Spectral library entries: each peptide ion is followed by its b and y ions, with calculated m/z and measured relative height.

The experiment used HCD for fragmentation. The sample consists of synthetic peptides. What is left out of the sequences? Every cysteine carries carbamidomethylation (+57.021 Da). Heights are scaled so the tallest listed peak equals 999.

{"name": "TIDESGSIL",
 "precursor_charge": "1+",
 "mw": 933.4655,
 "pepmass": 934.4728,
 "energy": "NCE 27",
 "mz_values": [215.139, 245.186, 330.166, 332.218, 389.239, 459.209, 476.271, 546.241, 603.262, 605.314, 690.294, 720.341, 803.378],
 "intensity_values": [473, 131, 657, 53, 53, 683, 263, 447, 263, 79, 999, 105, 342],
 "annotation": ["b2", "y2", "b3", "y3", "y4", "b4", "y5", "b5", "b6", "y6", "b7", "y7", "b8"]}

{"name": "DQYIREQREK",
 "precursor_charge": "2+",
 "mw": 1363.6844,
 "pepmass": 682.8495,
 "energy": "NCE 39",
 "mz_values": [147.113, 244.093, 276.155, 407.156, 545.275, 560.315, 609.797, 625.336, 676.341, 689.358, 805.384, 933.442],
 "intensity_values": [120, 999, 70, 280, 180, 380, 100, 919, 140, 160, 140, 70],
 "annotation": ["y1", "b2", "y2", "b3", "b8(2+)", "y4", "b9(2+)", "y9(2+)", "b5", "y5", "b6", "b7"]}

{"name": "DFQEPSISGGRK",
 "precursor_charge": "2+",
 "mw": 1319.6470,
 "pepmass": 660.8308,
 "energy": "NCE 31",
 "mz_values": [263.103, 391.161, 401.233, 417.257, 465.754, 504.289, 520.204, 529.783, 603.317, 617.373, 704.405, 801.458, 930.500, 1058.559],
 "intensity_values": [130, 180, 110, 40, 20, 120, 110, 50, 60, 30, 60, 999, 210, 60],
 "annotation": ["b2", "b3", "y8(2+)", "y4", "y9(2+)", "y5", "b4", "y10(2+)", "y11(2+)", "y6", "y7", "y8", "y9", "y10"]}

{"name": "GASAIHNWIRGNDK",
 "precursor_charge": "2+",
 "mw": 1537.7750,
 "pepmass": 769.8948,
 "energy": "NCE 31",
 "mz_values": [147.113, 216.098, 287.135, 400.219, 433.204, 537.278, 570.289, 589.305, 626.831, 639.329, 651.321, 662.349, 696.842, 702.389, 705.865, 837.400, 888.469, 950.484, 1002.512, 1106.585, 1139.570, 1252.655, 1277.650],
 "intensity_values": [125, 208, 583, 125, 166, 416, 874, 250, 333, 125, 166, 125, 916, 208, 958, 125, 416, 42, 833, 125, 999, 125, 125],
 "annotation": ["y1", "b3", "b4", "b5", "y4", "b6", "y9(2+)", "y5", "y10(2+)", "b12(2+)", "b7", "y11(2+)", "b13(2+)", "y6", "y12(2+)", "b8", "y7", "b9", "y8", "b10", "y9", "y10", "b12"]}

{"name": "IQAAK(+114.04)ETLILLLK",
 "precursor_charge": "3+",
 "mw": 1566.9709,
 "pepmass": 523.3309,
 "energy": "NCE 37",
 "mz_values": [147.113, 187.144, 242.150, 260.197, 313.187, 373.281, 384.224, 486.365, 592.884, 599.449, 628.403, 712.533, 813.581, 942.623, 969.536],
 "intensity_values": [679, 190, 829, 919, 380, 669, 130, 999, 130, 859, 70, 380, 659, 669, 50],
 "annotation": ["y1", "y3(2+)", "b2", "y2", "b3", "y3", "b4", "y4", "y9(2+)", "y5", "y10(2+)", "y6", "y7", "y8", "b8"]}

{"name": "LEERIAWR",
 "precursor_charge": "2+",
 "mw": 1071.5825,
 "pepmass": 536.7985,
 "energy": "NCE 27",
 "mz_values": [175.119, 243.134, 351.214, 361.198, 415.735, 432.235, 480.257, 528.278, 545.319, 712.399, 898.478],
 "intensity_values": [140, 50, 150, 20, 999, 30, 20, 260, 50, 30, 80],
 "annotation": ["y1", "b2", "y5(2+)", "y2", "y6(2+)", "y3", "y7(2+)", "b4", "y4", "b6", "b7"]}

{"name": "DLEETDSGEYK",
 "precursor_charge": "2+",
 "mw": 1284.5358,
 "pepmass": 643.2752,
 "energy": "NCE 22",
 "mz_values": [147.113, 229.118, 292.140, 310.176, 358.161, 400.177, 439.219, 487.203, 496.240, 529.220, 583.272, 585.762, 588.251, 698.299, 703.278, 790.310, 799.347, 928.389, 976.374, 1057.432, 1139.438],
 "intensity_values": [90, 939, 10, 180, 440, 70, 30, 220, 140, 350, 170, 70, 100, 370, 40, 30, 759, 969, 60, 999, 30],
 "annotation": ["y1", "b2", "y5(2+)", "y2", "b3", "y7(2+)", "y3", "b4", "y4", "y9(2+)", "y5", "y10(2+)", "b5", "y6", "b6", "b7", "y7", "y8", "b9", "y9", "b10"]}

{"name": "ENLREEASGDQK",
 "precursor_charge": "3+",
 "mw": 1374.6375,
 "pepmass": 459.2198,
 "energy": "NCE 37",
 "mz_values": [147.113, 244.093, 267.630, 275.171, 390.198, 447.220, 510.241, 513.278, 534.252, 566.783, 605.289, 623.805, 642.321, 734.332, 771.363, 842.400, 863.374, 986.454, 1101.481],
 "intensity_values": [338, 220, 59, 676, 191, 588, 118, 59, 999, 118, 367, 59, 103, 44, 147, 44, 29, 29, 15],
 "annotation": ["y1", "b2", "y5(2+)", "y2", "y3", "y4", "y9(2+)", "b4", "y5", "y10(2+)", "y6", "y11(2+)", "b5", "y7", "b6", "b7", "y8", "b9", "b10"]}

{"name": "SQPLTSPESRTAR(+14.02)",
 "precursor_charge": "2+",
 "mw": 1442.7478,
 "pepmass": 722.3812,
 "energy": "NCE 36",
 "mz_values": [189.135, 216.098, 313.151, 415.728, 459.244, 509.767, 604.353, 614.836, 830.448, 917.480, 1018.528, 1131.612, 1228.664, 1255.628],
 "intensity_values": [230, 330, 50, 30, 60, 30, 30, 999, 70, 100, 90, 30, 120, 70],
 "annotation": ["y1", "b2", "b3", "y7(2+)", "y8(2+)", "y9(2+)", "y5", "y11(2+)", "y7", "y8", "y9", "y10", "y11", "b12"]}

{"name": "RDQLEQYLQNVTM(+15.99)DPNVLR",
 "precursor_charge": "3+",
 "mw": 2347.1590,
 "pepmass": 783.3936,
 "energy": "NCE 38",
 "mz_values": [175.119, 272.135, 288.203, 321.664, 385.693, 387.271, 400.194, 467.225, 501.314, 513.278, 598.367, 642.321, 713.394, 770.379, 860.429, 933.442, 961.477, 1046.526, 1060.546, 1174.585, 1288.628, 1302.647],
 "intensity_values": [110, 40, 60, 30, 20, 20, 50, 20, 20, 100, 999, 220, 70, 390, 40, 300, 120, 140, 20, 90, 50, 10],
 "annotation": ["y1", "b2", "y2", "b5(2+)", "b6(2+)", "y3", "b3", "b7(2+)", "y4", "b4", "y5", "b5", "y6", "b6", "y7", "b7", "y8", "b8", "y9", "y10", "b10", "y11"]}

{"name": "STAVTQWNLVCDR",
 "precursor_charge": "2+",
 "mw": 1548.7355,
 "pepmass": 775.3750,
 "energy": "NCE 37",
 "mz_values": [175.119, 189.087, 260.124, 290.146, 359.193, 450.177, 460.240, 549.245, 662.329, 776.372, 962.451, 1090.510, 1191.557, 1290.626, 1361.663],
 "intensity_values": [661, 182, 402, 65, 65, 363, 39, 350, 285, 584, 882, 389, 999, 156, 143],
 "annotation": ["y1", "b2", "b3", "y2", "b4", "y3", "b5", "y4", "y5", "y6", "y7", "y8", "y9", "y10", "y11"]}

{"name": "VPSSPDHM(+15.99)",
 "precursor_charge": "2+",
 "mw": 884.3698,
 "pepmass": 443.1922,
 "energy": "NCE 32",
 "mz_values": [166.053, 197.128, 303.112, 393.658, 515.192, 602.224, 689.256, 786.309],
 "intensity_values": [200, 140, 360, 999, 659, 410, 739, 220],
 "annotation": ["y1", "b2", "y2", "y7(2+)", "y4", "y5", "y6", "y7"]}